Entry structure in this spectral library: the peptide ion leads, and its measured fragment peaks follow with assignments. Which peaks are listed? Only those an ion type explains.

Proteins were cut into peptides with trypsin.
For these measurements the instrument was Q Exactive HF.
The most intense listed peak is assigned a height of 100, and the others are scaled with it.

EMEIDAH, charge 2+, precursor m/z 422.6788
156.076/100 = y1+|209.103/8 = y2-H2O+|227.114/26 = y2+|233.095/13 = a2+|243.080/7 = b2-H2O+|324.129/6 = y3-H2O+|342.141/22 = y3+|455.224/8 = y4+|
566.255/10 = y5-H2O+|584.261/6 = y5+
Estimated confidence: 99%

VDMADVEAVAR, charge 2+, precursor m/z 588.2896
175.118/56 = y1+|187.108/55 = a2+|215.102/83 = b2+|246.154/24 = y2+|247.074/30 = int. DM|318.109/21 = int. DMA|415.181/26 = int. ADVE|416.258/54 = y4+|
545.300/46 = y5+|644.371/62 = y6+|759.400/100 = y7+|830.431/74 = y8+|961.466/30 = y9+|1076.504/25 = y10+
Estimated confidence: 99%

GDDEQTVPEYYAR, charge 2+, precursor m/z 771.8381
136.076/11 = Y immonium|145.061/4 = a2+|173.057/5 = b2+|175.120/14 = y1+|199.109/6 = int. PE-CO|212.103/7 = int. QT-H2O|217.082/5 = int. DE-CO|227.103/14 = int. PE|
229.131/3 = y2-NH3+|230.115/3 = int. QT|231.061/5 = int. DD|240.098/4 = int. EQ-H2O|245.077/17 = int. DE|246.157/6 = y2+|258.109/4 = int. EQ|270.072/6 = b3-H2O+|
288.082/14 = b3+|373.138/4 = int. DEQ|390.165/11 = int. PEY|409.218/3 = y3+|417.126/6 = b4+|553.233/5 = int. PEYY|555.264/3 = y4-NH3+|572.284/16 = y4+|
781.359/6 = y6-NH3+|798.378/100 = y6+|897.447/16 = y7+|998.499/23 = y8+|1126.549/6 = y9+
Estimated confidence: 99%